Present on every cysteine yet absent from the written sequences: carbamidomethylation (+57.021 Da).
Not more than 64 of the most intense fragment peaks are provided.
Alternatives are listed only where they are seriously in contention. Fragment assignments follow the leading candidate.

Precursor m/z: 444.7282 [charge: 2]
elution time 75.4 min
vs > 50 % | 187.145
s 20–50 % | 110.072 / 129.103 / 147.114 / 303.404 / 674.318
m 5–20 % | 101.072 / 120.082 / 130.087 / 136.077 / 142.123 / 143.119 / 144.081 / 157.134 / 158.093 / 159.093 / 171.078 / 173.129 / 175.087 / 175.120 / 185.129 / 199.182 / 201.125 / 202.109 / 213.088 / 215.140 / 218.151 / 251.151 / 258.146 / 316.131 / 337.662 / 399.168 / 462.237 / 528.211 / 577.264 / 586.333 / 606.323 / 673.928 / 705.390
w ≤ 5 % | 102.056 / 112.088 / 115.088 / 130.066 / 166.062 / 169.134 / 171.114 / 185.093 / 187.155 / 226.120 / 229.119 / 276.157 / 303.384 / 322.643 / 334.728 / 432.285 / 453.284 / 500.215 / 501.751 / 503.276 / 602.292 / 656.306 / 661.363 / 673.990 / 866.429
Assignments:
102.056 E immonium
129.103 y1-18
130.087 y1-17
147.114 y1
159.093 W immonium
187.145 a2
215.140 b2
258.146 y2-18
276.157 y2
337.662 y5^2
399.168 int PDW
462.237 y3
528.211 int PDWE
577.264 y4
656.306 y5-18
674.318 y5
Top hit: TIPDWEK - 0.99
Modifications: none
Theoretical neutral mass: 887.4389 Da
Cleavages seen: 5 of 6
From protein: IP11341p (Dmel\CG5611, Q9VB17)
Organism: Drosophila melanogaster
Order taken from the database: T1-I2

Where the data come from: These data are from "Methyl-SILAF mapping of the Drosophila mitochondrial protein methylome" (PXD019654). In terms of species, the sample is from Drosophila melanogaster. Enzymatic digestion was performed using trypsin. Precursors were fragmented using HCD.